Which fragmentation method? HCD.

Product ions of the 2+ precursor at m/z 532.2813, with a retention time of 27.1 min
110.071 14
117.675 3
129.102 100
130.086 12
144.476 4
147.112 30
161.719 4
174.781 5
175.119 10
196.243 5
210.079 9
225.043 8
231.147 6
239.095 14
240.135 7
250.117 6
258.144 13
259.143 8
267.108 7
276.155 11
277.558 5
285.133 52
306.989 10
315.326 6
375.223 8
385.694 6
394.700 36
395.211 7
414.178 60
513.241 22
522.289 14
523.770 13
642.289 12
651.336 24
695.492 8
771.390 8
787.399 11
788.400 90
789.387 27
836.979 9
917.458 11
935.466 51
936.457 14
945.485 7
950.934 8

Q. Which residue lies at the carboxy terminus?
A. Lysine (K)

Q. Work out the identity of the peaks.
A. y1 = 147.11 | y2 = 276.16 | y3 = 375.22 | y4 = 522.29 | y5 = 651.34 | y6++ = 394.70 | y7 = 935.47 | b6 = 788.40 | b7 = 917.46 | y1-H2O = 129.10 | y1-NH3 = 130.09 | y2-H2O = 258.14 | y6-H2O++ = 385.69 | b2-NH3 = 259.14 | b3-H2O = 395.21 | b6-NH3 = 771.39 | p-NH3++ = 523.77 | HE internal = 267.11 | FH internal = 285.13 | FHE internal = 414.18 | HEFV internal = 513.24 | immonium H = 110.07

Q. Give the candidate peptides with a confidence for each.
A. KFHEFVEK
Match probability: 0.99

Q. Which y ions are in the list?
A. y1, y2, y3, y4, y5, y6 and y7.

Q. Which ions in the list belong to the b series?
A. b6 and b7.